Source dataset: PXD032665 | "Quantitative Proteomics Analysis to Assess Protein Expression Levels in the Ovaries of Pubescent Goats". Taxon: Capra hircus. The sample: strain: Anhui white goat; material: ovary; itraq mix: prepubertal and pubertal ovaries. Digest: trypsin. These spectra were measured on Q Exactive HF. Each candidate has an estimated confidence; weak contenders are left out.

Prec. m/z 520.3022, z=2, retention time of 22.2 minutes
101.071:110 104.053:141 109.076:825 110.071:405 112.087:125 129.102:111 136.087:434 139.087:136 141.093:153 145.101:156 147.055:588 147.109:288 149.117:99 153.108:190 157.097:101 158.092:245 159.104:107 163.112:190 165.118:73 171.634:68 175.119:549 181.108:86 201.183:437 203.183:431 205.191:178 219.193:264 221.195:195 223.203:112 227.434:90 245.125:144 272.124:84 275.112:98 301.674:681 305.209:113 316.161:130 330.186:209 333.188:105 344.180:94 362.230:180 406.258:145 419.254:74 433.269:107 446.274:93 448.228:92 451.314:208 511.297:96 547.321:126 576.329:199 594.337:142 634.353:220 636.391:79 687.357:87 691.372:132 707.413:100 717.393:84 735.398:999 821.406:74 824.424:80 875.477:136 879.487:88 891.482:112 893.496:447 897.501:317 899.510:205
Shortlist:
1) [iTRAQ8plex]-TSTLASR [firm]
Formula: C36[13C]7H78N13[15N]O15
Error: -7.5 ppm
Matched intensity: 18%
Cleavages seen: 5 of 6
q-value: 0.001
Peak identities: 175.119 y1 | 158.092 y1-NH3 | 634.353 y6 | 576.329 b3-H2O | 406.258 b1 | 245.125 y2-NH3 | 594.337 b3 | 316.161 y3-NH3 | 547.321 y5 | 112.087 immonium R-NH3 | 333.188 y3 | 707.413 b4 | 511.297 precursor-H2O++ | 446.274 y4